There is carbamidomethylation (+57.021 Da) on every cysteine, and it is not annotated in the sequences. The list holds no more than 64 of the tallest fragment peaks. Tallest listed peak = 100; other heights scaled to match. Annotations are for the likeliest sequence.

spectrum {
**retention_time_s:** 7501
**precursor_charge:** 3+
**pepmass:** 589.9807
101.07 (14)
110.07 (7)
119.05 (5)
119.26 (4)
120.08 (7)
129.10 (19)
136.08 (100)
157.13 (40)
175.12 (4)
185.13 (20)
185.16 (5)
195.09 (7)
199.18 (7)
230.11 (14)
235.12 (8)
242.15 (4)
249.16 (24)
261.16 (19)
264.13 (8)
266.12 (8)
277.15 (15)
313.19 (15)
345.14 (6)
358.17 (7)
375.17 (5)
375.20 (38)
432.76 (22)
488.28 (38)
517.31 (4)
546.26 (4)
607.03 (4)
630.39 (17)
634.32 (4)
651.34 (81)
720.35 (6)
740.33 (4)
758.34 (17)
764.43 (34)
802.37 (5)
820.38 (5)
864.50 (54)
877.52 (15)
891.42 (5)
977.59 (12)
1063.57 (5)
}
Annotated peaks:
261.16 → y2
375.20 → y3
488.28 → y4
651.34 → y5
764.43 → y6
877.52 → y7
1063.57 → y9
185.13 → b2
313.19 → b3
820.38 → b7
891.42 → b8
129.10 → y1-H2O
358.17 → y3-NH3
634.32 → y5-NH3
802.37 → b7-H2O
157.13 → a2
230.11 → internal TQ
242.15 → internal IQ
249.16 → internal IY-CO
277.15 → internal IY
345.14 → internal TQD
101.07 → Q immonium
136.08 → Y immonium
Hits:
#1 AIQYTQDALIYLNNK (confidence 99%)
Modifications: none | Calculated monoisotopic mass: 1766.9203 Da | Error: -0.0 ppm | Source protein: YfdX protein (NAMH_1322, B9L5S7) | Location: 52-66 | Observed mass: 1766.920 Da

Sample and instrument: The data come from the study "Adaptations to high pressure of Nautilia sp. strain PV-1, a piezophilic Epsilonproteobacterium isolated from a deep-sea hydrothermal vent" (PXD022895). Organism of origin: Nautilia sp. PV-1. Protease: trypsin. Mass spectrometer: Q Exactive HF.